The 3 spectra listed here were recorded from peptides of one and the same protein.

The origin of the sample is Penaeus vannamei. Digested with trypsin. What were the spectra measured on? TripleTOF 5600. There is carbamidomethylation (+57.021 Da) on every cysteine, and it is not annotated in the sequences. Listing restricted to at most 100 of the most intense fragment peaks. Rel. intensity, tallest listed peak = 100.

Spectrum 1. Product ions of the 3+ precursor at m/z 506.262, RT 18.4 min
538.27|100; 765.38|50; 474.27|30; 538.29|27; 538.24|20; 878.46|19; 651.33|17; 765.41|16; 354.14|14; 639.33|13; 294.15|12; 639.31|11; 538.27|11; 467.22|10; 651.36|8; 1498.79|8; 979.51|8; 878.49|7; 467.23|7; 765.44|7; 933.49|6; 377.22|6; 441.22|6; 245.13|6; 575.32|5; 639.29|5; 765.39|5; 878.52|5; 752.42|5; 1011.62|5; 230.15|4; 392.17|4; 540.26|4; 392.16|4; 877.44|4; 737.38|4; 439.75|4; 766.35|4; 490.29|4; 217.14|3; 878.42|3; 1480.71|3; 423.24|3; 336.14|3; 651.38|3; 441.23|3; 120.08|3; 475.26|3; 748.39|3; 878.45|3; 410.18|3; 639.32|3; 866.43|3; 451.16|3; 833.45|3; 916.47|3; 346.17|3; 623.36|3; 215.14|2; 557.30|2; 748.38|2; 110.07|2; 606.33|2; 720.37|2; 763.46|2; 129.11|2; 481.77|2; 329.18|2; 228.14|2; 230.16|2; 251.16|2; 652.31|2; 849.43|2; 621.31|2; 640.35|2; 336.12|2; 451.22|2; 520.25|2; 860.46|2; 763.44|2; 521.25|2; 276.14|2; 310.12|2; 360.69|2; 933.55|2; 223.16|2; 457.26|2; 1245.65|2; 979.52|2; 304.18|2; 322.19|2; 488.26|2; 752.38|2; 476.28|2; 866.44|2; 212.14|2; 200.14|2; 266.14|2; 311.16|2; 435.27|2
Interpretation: DTHLAINLTPFM(ox)K - 99%
Annotation:
110.07 immonium H
120.08 immonium F
230.15 y(2)-CH4SO
276.14 y(2)-H2O
294.15 y(2)
311.16 y(5)-H2O 2+
322.19 internal HLA
329.18 internal NLT
346.17 internal TPF
354.14 b(3)
435.27 internal HLAI
441.22 y(3)
467.22 b(4)
474.27 y(4)-CH4SO
520.25 b(5)-H2O
521.25 y(4)-NH3
538.27 b(5)
538.27 y(4)
575.32 y(5)-CH4SO
621.31 y(5)-H2O
639.31 y(5)
752.42 y(6)
765.39 b(7)
849.43 y(7)-NH3
860.46 b(8)-H2O
866.44 y(7)
878.46 b(8)
979.52 b(9)

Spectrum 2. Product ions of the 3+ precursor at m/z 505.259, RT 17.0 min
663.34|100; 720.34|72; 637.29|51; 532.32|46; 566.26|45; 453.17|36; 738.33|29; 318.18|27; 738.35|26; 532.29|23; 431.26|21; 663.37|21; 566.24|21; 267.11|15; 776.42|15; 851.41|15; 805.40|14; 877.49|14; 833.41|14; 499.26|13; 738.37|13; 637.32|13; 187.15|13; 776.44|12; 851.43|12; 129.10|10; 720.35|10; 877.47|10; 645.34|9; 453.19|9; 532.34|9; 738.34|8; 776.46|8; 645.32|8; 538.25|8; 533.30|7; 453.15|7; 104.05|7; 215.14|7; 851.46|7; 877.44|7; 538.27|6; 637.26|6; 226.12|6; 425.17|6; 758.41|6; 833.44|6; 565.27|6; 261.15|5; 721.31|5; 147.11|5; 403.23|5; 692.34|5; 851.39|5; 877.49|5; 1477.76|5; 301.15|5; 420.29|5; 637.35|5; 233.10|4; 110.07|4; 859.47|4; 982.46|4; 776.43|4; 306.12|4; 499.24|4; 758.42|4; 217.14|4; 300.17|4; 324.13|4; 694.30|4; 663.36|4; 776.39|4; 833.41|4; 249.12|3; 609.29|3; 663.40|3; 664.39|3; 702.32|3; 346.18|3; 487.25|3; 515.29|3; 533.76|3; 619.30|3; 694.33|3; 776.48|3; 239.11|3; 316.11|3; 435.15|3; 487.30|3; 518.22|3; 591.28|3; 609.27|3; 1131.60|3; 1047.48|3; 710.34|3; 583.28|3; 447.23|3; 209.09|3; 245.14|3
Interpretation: HEGEIATLMTIGNK - 99%
Annotation:
104.05 immonium M
110.07 immonium H
129.10 y(1)-H2O
147.11 y(1)
187.15 internal TL-CO
215.14 internal TL
233.10 internal MT
261.15 y(2)
267.11 b(2)
301.15 y(3)-NH3
306.12 b(3)-H2O
316.11 internal EGE
318.18 y(3)
324.13 b(3)
346.18 internal TLM
431.26 y(4)
435.15 b(4)-H2O
453.17 b(4)
499.26 precursor-H2O 3+
515.29 y(5)-NH3
532.32 y(5)
566.26 b(5)
637.29 b(6)
645.34 y(6)-H2O
663.34 y(6)
720.34 b(7)-H2O
738.34 b(7)
758.42 y(7)-H2O
776.43 y(7)
833.41 b(8)-H2O
851.43 b(8)
859.47 y(8)-H2O
877.49 y(8)
982.46 b(9)

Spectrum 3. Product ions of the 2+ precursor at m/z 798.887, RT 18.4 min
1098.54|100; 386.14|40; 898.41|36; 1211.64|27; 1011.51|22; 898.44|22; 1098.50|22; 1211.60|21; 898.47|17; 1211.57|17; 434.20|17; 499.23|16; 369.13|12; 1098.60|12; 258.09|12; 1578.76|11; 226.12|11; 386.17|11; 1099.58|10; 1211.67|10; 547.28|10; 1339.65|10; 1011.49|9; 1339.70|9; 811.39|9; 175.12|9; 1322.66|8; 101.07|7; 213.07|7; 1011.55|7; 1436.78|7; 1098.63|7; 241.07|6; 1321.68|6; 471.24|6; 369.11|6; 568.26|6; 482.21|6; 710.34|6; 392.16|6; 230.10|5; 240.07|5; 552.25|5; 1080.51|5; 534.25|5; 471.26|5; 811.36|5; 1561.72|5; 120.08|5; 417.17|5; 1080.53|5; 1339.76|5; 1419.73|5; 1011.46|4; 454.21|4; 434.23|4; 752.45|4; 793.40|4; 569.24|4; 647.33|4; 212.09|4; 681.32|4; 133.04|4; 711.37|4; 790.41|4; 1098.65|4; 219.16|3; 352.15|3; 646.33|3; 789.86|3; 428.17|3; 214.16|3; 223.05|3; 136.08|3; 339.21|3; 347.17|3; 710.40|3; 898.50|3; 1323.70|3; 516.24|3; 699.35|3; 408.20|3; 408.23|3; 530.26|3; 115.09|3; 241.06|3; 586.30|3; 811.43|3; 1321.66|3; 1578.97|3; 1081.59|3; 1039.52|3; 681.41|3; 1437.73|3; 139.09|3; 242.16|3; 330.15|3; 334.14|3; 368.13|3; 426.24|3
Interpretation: CPQLSISTYISGDR - 99%
Annotation:
101.07 immonium Q
133.04 a(1)
136.08 immonium Y
175.12 y(1)
226.12 internal PQ
230.10 a(2)
258.09 b(2)
347.17 y(3)
368.13 b(3)-H2O
369.13 b(3)-NH3
386.14 b(3)
417.17 y(4)-NH3
434.20 y(4)
471.24 a(4)
482.21 b(4)-NH3
499.23 b(4)
530.26 y(5)-NH3
547.28 y(5)
568.26 b(5)-H2O
569.24 b(5)-NH3
699.35 b(6)
710.34 y(6)
793.40 y(7)-H2O
811.39 y(7)
898.44 y(8)
1011.51 y(9)
1080.53 y(10)-H2O
1098.54 y(10)
1211.64 y(11)
1321.68 y(12)-H2O
1322.66 y(12)-NH3
1339.70 y(12)
1419.73 y(13)-NH3

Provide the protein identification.
Carboxylic ester hydrolase (C7M84_025327, A0A423TYJ0).

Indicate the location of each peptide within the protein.
CPQLSISTYISGDR (99-112), HEGEIATLMTIGNK (351-364), DTHLAINLTPFMK (508-520).

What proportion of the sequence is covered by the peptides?
41 of its 552 residues (7%).